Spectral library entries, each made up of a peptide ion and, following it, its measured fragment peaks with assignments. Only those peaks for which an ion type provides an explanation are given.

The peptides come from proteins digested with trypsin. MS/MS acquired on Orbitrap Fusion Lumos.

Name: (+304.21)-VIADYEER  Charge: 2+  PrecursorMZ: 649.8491
	m/z:304.16 | RelativeIntensity:40 | annotation:y2+
	m/z:305.21 | RelativeIntensity:21 | annotation:intact tag
	m/z:376.29 | RelativeIntensity:14 | annotation:a1+
	m/z:404.28 | RelativeIntensity:42 | annotation:b1+
	m/z:517.36 | RelativeIntensity:9 | annotation:b2+
	m/z:588.40 | RelativeIntensity:9 | annotation:b3+
	m/z:596.27 | RelativeIntensity:100 | annotation:y4+
	m/z:703.43 | RelativeIntensity:48 | annotation:b4+
	m/z:895.41 | RelativeIntensity:18 | annotation:y7+
	m/z:995.53 | RelativeIntensity:10 | annotation:b6+
Estimated confidence: 98%

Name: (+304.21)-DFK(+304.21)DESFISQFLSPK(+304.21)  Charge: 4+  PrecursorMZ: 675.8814
	m/z:120.08 | RelativeIntensity:37 | annotation:F immonium
	m/z:201.12 | RelativeIntensity:4 | annotation:int(IS)
	m/z:216.10 | RelativeIntensity:6 | annotation:int(SQ)
	m/z:233.16 | RelativeIntensity:5 | annotation:int(FI-CO)
	m/z:261.16 | RelativeIntensity:3 | annotation:int(FI)
	m/z:274.69 | RelativeIntensity:33 | annotation:y2++
	m/z:305.21 | RelativeIntensity:5 | annotation:intact tag
	m/z:318.20 | RelativeIntensity:10 | annotation:y3++
	m/z:330.18 | RelativeIntensity:2 | annotation:int(SFI-H2O)
	m/z:348.19 | RelativeIntensity:4 | annotation:int(SFI)
	m/z:363.17 | RelativeIntensity:3 | annotation:int(SQF)
	m/z:420.24 | RelativeIntensity:5 | annotation:b1+
	m/z:451.32 | RelativeIntensity:39 | annotation:y1+
	m/z:500.31 | RelativeIntensity:15 | annotation:b3++
	m/z:548.37 | RelativeIntensity:100 | annotation:y2+
	m/z:557.82 | RelativeIntensity:23 | annotation:b4++
	m/z:622.34 | RelativeIntensity:22 | annotation:b5++
	m/z:635.40 | RelativeIntensity:46 | annotation:y3+
	m/z:656.85 | RelativeIntensity:39 | annotation:b6-H2O++
	m/z:665.86 | RelativeIntensity:52 | annotation:b6++
	m/z:730.39 | RelativeIntensity:17 | annotation:b7-H2O++
	m/z:739.39 | RelativeIntensity:92 | annotation:b7++
	m/z:748.49 | RelativeIntensity:11 | annotation:y4+
	m/z:795.93 | RelativeIntensity:33 | annotation:b8++
	m/z:830.44 | RelativeIntensity:25 | annotation:b9-H2O++
	m/z:839.45 | RelativeIntensity:18 | annotation:b9++
	m/z:894.47 | RelativeIntensity:19 | annotation:b10-H2O++
	m/z:903.48 | RelativeIntensity:29 | annotation:b10++
	m/z:977.01 | RelativeIntensity:7 | annotation:b11++
Estimated confidence: 99%

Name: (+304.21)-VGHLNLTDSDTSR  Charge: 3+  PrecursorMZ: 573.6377
	m/z:110.07 | RelativeIntensity:53 | annotation:H immonium
	m/z:299.68 | RelativeIntensity:69 | annotation:b3++
	m/z:305.22 | RelativeIntensity:14 | annotation:intact tag
	m/z:356.23 | RelativeIntensity:22 | annotation:b4++
	m/z:363.20 | RelativeIntensity:39 | annotation:y3+
	m/z:376.29 | RelativeIntensity:16 | annotation:a1+
	m/z:413.25 | RelativeIntensity:65 | annotation:b5++
	m/z:461.31 | RelativeIntensity:100 | annotation:b2+
	m/z:565.26 | RelativeIntensity:47 | annotation:y5+
	m/z:598.36 | RelativeIntensity:54 | annotation:b3+
	m/z:680.28 | RelativeIntensity:25 | annotation:y6+
	m/z:781.33 | RelativeIntensity:51 | annotation:y7+
	m/z:894.41 | RelativeIntensity:22 | annotation:y8+
	m/z:991.44 | RelativeIntensity:13 | annotation:y9-NH3+
	m/z:1008.46 | RelativeIntensity:36 | annotation:y9+
	m/z:1121.53 | RelativeIntensity:12 | annotation:y10+
	m/z:1122.55 | RelativeIntensity:12 | annotation:y10+ 13C
Estimated confidence: 99%